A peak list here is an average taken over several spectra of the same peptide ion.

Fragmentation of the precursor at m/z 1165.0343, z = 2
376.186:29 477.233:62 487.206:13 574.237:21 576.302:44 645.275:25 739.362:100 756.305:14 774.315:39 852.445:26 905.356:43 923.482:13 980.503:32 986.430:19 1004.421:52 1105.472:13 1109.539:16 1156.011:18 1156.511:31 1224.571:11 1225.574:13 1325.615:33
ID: ATGEQSAEMVTDEGAIYVTSNR
Assignment confidence: 99%
Modified residues: none; Molecular formula: C95H153N27O39S; Calculated mass: 2328.0540 Da; Matched intensity: 97%; Stretches of unproven order: A1-Q5, S20-R22
Peaks accounted for: 376.19 -> y3+, 477.23 -> y4+, 576.30 -> y5+, 739.36 -> y6+, 852.45 -> y7+, 923.48 -> y8+, 980.50 -> y9+, 1109.54 -> y10+, 1224.57 -> y11+, 1325.62 -> y12+, 487.21 -> b5+, 574.24 -> b6+, 645.28 -> b7+, 774.32 -> b8+, 905.36 -> b9+, 1004.42 -> b10+, 1105.47 -> b11+, 756.31 -> b8-H2O+, 1156.01 -> p-H2O++, 1156.51 -> p-NH3++, 1225.57 -> y11+ 13C

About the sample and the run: The sample originates from Zea mays. The spectra were recorded with CID fragmentation.